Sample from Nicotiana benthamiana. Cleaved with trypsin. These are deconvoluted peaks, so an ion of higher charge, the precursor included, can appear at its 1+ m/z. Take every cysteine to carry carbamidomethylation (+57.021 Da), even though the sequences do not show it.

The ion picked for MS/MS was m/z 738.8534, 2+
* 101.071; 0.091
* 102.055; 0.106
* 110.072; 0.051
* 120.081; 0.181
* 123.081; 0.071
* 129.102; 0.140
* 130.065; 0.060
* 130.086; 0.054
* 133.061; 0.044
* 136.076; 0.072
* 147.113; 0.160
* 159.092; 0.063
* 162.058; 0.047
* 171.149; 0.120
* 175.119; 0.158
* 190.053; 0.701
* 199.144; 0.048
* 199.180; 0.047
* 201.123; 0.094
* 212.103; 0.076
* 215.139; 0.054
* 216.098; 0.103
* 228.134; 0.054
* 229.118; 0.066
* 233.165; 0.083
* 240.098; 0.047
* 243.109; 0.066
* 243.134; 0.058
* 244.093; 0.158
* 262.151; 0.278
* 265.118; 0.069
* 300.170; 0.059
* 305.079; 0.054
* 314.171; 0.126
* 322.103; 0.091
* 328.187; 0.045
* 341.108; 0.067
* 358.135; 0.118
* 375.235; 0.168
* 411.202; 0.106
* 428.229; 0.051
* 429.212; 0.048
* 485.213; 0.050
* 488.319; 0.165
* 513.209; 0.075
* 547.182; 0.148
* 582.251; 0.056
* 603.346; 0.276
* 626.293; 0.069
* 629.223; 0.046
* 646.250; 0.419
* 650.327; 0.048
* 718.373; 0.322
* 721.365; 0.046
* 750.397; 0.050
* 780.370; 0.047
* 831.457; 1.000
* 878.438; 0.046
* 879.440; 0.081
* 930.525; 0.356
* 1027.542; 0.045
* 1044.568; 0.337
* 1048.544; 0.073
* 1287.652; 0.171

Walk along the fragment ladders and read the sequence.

Charge 2+ and m/z 738.8534 put the neutral mass of the precursor at 1475.692 Da.

y series, C-terminal end first, starting from the mass of water plus a proton (19.018):
y1 175.119: +156.101 = R
y2 262.151: +87.032 = S
y3 375.235: +113.084 = L/I
y4 488.319: +113.084 = L/I
y5 603.346: +115.027 = D
y6 718.373: +115.027 = D
y7 831.457: +113.084 = L/I
y8 930.525: +99.068 = V
y9 1044.568: +114.043 = N
y11 1287.652: +243.084 = possibly D + Q, or E + N, or G + W (order not shown)
Subtracting the last y ion from MH+: 189.05 = M(+15.99) with the terminal +42.01

b ladder (N-terminus first), start = proton (1.007):
b1 190.053: +189.046 = M(+15.99) with the terminal +42.01
b2 305.079: +115.026 = D
b4 547.182: +242.103 = possibly N + Q (order not shown)
b5 646.250: +99.068 = V

From b 305.079, y 1044.568 and the neutral mass: 128.06 = Q

This spectrum was matched to (+42.01)-M(+15.99)DQNVLDDIISR, which has a computed mass of 1475.693 Da. Note that the steps do not separate L from I.

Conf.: almost certain, 99%
Peaks accounted for:
175.119,y1
262.151,y2
375.235,y3
488.319,y4
603.346,y5
718.373,y6
831.457,y7
930.525,y8
1044.568,y9
1287.652,y11
190.053,b1
305.079,b2
547.182,b4
646.250,b5
1027.542,y9-NH3
582.251,b5-CH4SO
629.223,b5-NH3
162.058,a1
201.123,int(IS)
216.098,int(DQ-CO)
229.118,int(LD)
243.109,int(QN)
244.093,int(DQ)
328.187,int(VLD)
358.135,int(DQN)
101.071,Imm-Q